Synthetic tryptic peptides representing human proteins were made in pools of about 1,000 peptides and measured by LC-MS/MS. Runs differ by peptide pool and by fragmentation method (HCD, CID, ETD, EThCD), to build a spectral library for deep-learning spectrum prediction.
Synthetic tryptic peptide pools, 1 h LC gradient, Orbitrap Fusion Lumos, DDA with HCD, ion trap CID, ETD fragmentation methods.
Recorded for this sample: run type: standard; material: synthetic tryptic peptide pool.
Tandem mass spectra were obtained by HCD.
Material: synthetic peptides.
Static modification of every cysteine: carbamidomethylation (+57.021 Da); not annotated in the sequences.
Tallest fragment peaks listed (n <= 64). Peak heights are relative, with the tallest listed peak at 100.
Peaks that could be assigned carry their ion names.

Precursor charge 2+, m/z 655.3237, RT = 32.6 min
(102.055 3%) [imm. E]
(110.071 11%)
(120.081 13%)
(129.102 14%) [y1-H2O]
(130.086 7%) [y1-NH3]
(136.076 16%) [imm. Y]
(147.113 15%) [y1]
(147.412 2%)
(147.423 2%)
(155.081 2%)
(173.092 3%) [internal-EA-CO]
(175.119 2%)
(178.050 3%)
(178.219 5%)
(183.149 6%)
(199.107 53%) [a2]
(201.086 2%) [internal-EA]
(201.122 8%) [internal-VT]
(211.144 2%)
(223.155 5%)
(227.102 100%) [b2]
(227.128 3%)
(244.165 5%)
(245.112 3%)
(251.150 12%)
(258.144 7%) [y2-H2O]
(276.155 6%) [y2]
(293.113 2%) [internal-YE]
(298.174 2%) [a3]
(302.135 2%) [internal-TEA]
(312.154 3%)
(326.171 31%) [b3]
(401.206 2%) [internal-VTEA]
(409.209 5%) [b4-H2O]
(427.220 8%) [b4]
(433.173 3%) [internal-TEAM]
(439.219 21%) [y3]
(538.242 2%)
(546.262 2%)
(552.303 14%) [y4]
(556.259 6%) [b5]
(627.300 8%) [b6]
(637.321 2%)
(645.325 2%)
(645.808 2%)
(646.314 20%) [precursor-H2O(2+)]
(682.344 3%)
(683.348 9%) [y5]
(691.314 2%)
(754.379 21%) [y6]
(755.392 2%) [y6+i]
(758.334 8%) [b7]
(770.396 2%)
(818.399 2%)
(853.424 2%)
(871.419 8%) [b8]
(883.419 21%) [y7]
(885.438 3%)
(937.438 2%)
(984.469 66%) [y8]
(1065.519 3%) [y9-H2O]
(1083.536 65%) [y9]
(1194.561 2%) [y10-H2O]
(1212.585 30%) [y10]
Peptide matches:
#1 PEVTEAMLYEK [0.99]
Monoisotopic mass: 1308.6272 Da
Precursor error: +4.3 ppm
Bond coverage: 10 of 10
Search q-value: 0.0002
Residues the ladder does not order: none